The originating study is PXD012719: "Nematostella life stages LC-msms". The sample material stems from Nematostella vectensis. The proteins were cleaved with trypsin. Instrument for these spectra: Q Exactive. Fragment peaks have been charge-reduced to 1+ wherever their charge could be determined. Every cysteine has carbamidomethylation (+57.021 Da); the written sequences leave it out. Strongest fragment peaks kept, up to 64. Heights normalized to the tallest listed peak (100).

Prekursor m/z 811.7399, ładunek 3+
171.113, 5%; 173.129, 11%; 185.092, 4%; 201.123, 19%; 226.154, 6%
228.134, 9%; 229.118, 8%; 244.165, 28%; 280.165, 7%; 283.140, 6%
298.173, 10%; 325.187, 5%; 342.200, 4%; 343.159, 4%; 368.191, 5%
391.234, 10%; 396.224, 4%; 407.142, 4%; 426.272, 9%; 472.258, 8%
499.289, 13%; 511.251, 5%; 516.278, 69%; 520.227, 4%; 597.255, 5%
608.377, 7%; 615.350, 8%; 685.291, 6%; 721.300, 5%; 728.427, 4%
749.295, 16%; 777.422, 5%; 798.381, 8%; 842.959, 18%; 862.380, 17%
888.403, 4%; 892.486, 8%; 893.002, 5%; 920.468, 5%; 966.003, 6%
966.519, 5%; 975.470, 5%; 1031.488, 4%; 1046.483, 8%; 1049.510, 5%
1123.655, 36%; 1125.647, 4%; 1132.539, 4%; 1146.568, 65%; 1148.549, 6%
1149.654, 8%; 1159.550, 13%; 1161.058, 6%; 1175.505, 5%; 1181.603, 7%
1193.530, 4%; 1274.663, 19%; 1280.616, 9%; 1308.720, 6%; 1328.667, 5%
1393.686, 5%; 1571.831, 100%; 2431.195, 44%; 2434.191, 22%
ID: LGGDCM(+15.99)VIPSIKPEEEGTIFPK
Estimated confidence: 0.99
Modified residues: oxidation on M6 | Monoisotopic mass: 2432.1967 Da | Precursor mass error: +0.5 ppm | Share of listed intensity explained: 51% | Cleavages seen: 11 of 21 | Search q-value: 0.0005 | Source protein: Thioredoxin domain-containing protein (NEMVEDRAFT_v1g234225, A7RMT9) | Residues: 182-203 | Species: Nematostella vectensis | Stretches of unproven order: L1-G2, C5-V7, P9-I11, E15-I19, P21-K22
Marked peaks: y2 = 244.165, y3 = 391.234, y8 = 920.468, y9 = 1049.510, y10 = 1146.568, y11 = 1274.663, y14 = 1571.831, y15^2+ = 842.959, b2 = 171.113, b3 = 228.134, b4 = 343.159, b7 = 749.295, b8 = 862.380, b11 = 1159.550, y2-H2O = 226.154, b8-CH4SO = 798.381, a7 = 721.300, SI-CO internal = 173.129, PS internal = 185.092, SI internal = 201.123, IPS-H2O internal = 280.165, IPS internal = 298.173, CM(+15.99)V internal = 407.142, PSIK internal = 426.272, CM(+15.99)VI internal = 520.227